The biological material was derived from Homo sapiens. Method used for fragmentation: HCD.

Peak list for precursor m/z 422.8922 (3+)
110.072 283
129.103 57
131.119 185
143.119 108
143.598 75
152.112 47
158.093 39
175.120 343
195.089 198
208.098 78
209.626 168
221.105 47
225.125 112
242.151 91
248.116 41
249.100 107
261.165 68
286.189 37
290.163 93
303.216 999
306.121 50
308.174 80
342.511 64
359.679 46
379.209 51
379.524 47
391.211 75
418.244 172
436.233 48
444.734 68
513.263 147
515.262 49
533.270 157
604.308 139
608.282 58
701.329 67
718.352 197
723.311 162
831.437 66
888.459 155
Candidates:
1. LQHGINADDKR (99%)
Modified residues: none
Monoisotopic mass: 1265.6476 Da
Error: +5.6 ppm
Backbone bonds with an ion: 9 of 10
Source protein: Importin-9 (IPO9, Q96P70)
Taxon: Homo sapiens
Residues whose order the peaks leave open: L1-Q2
Fragment assignments:
110.072 283 H immonium
129.103 57 ?
131.119 185 ?
143.119 108 ?
143.598 75 y2-NH3^2+
152.112 47 y2^2+
158.093 39 y1-NH3
175.120 343 y1
195.089 198 internal HG
208.098 78 ?
209.626 168 y3^2+
221.105 47 ?
225.125 112 b2-NH3
242.151 91 b2
248.116 41 ?
249.100 107 ?
261.165 68 ?
286.189 37 y2-NH3
290.163 93 ?
303.216 999 y2
306.121 50 ?
308.174 80 internal HGI
342.511 64 y9^3+
359.679 46 y6^2+
379.209 51 b3
379.524 47 ?
391.211 75 ?
418.244 172 y3
436.233 48 b4
444.734 68 y8^2+
513.263 147 y9^2+
515.262 49 y4-H2O
533.270 157 y4
604.308 139 y5
608.282 58 ?
701.329 67 y6-NH3
718.352 197 y6
723.311 162 ?
831.437 66 y7
888.459 155 y8